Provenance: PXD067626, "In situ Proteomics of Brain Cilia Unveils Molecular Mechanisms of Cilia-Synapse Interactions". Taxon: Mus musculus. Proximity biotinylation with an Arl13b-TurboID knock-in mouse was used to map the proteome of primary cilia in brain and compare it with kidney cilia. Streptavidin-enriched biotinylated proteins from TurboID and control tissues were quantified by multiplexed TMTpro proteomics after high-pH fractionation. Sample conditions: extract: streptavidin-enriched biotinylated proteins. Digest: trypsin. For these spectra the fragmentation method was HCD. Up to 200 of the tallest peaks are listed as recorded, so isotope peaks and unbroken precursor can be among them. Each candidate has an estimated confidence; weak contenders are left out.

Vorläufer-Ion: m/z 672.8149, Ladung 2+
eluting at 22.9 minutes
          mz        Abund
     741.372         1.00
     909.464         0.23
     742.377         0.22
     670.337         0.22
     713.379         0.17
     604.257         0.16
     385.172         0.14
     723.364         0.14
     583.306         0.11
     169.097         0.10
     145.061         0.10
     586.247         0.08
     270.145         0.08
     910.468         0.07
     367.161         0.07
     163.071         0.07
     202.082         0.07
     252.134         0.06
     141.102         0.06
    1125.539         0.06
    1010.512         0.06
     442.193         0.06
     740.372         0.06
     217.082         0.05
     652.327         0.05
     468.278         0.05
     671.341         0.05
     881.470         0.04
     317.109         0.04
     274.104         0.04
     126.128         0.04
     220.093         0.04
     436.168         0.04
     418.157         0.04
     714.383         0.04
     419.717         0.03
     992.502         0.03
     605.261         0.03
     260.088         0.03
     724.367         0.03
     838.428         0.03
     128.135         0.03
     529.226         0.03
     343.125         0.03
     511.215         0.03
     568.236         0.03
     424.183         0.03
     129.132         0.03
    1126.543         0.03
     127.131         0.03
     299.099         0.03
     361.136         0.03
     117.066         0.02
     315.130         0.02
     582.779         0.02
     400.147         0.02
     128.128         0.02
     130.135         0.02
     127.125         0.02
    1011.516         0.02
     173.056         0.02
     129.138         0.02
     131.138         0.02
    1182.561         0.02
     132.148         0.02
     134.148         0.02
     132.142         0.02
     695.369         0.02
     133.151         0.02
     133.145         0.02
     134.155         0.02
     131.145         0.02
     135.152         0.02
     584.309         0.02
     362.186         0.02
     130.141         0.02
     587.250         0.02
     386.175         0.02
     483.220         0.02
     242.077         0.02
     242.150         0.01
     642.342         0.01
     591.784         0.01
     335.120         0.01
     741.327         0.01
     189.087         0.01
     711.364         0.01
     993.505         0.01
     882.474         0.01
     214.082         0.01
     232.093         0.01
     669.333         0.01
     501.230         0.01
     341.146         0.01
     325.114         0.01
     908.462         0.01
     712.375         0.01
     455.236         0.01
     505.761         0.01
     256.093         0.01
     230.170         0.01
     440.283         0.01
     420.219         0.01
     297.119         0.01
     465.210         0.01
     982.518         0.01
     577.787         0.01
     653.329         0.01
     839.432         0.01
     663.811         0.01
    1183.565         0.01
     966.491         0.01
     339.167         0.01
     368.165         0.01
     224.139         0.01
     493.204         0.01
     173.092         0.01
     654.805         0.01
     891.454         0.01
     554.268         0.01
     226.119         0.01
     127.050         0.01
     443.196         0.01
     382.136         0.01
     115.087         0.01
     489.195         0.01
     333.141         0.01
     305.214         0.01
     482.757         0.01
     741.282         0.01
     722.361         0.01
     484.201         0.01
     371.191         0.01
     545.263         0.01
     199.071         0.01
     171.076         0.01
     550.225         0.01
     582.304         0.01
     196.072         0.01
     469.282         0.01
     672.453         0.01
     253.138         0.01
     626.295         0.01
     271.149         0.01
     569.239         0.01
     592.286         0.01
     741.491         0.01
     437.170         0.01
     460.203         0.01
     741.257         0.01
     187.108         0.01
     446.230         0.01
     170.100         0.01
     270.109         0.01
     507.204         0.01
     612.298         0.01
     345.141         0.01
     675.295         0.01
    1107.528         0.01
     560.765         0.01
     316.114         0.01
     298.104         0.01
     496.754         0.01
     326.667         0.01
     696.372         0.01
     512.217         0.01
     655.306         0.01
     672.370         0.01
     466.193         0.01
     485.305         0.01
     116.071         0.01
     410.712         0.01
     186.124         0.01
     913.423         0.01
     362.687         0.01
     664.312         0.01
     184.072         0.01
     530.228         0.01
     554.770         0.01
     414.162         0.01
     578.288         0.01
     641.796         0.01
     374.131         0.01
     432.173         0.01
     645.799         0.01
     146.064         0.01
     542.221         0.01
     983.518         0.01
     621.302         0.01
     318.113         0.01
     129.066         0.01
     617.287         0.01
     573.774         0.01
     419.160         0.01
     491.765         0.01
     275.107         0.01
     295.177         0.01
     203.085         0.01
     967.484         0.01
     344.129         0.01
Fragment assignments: y2+ = 163.071; y3+ = 220.093; y4+ = 335.120; y5+ = 436.168; y6+ = 507.204; y7+ = 604.257; y8+ = 675.295; b1+ = 468.278; b2+ = 583.306; b3+ = 670.337; b4+ = 741.372; b5+ = 838.428; b6+ = 909.464; b7+ = 1010.512; b8+ = 1125.539; b9+ = 1182.561; y2-H2O+ = 145.061; y3-H2O+ = 202.082; y4-H2O+ = 317.109; y5-H2O+ = 418.157; y6-H2O+ = 489.195; y7-H2O+ = 586.247; b3-H2O+ = 652.327; b4-H2O+ = 723.364; b6-H2O+ = 891.454; b7-H2O+ = 992.502; b8-H2O+ = 1107.528; a1+ = 440.283; a3+ = 642.342; a4+ = 713.379; a6+ = 881.470; a7+ = 982.518; precursor-H2O++ = 663.811; internal AP-CO = 141.102; internal AP = 169.097; internal DG = 173.056; internal AT = 173.092; internal TD-CO = 189.087; internal TD-H2O = 199.071; internal TD = 217.082; internal DGS-H2O = 242.077; internal PAT-H2O = 252.134; internal DSA-H2O = 256.093; internal DGS = 260.088; internal PAT = 270.145; internal DSA = 274.104; internal ATDG = 345.141; internal TDGS = 361.136; internal PATD = 385.172; internal PATDG = 442.193; internal PATDGS = 529.226; tag ion = 305.214; tag reporter = 126.128; tag reporter = 127.125; tag reporter = 127.131; tag reporter = 128.128; tag reporter = 128.135; tag reporter = 129.132; tag reporter = 129.138; tag reporter = 130.135; tag reporter = 130.141; tag reporter = 131.138; tag reporter = 131.145; tag reporter = 132.142; tag reporter = 132.148; tag reporter = 133.145; tag reporter = 133.151; tag reporter = 134.148; tag reporter = 134.155; tag reporter = 135.152; y2-H2O+ iso1 = 146.064; internal AP iso1 = 170.100; y3-H2O+ iso1 = 203.085; internal PAT-H2O iso1 = 253.138; internal PAT iso1 = 271.149; internal DSA iso1 = 275.107; y4-H2O+ iso1 = 318.113; internal PATD iso1 = 386.175; y5-H2O+ iso1 = 419.160; y5+ iso1 = 437.170; internal PATDG iso1 = 443.196; b1+ iso1 = 469.282; internal PATDGS iso1 = 530.228; b2+ iso1 = 584.309; y7-H2O+ iso1 = 587.250; y7+ iso1 = 605.261; b3-H2O+ iso1 = 653.329; precursor-H2O++ iso1 = 664.312; b3+ iso1 = 671.341; a4+ iso1 = 714.383; b4-H2O+ iso1 = 724.367; b4+ iso1 = 742.377; b5+ iso1 = 839.432; a6+ iso1 = 882.474; b6+ iso1 = 910.468; a7+ iso1 = 983.518; b7-H2O+ iso1 = 993.505; b7+ iso1 = 1011.516; b8+ iso1 = 1126.543; b9+ iso1 = 1183.565
Best match: [TMTpro]-YDSAPATDGSG
Estimated probability: 99%
Modified residues: a TMTpro tag on the N-terminus
Theoretical neutral mass: 1343.6166 Da
Bonds covered: 9 of 10
From protein: Streptavidin (P22629)
Protein positions: 84-94
Observed mass: 1343.615 Da
Cleavage: one end was not made by the enzyme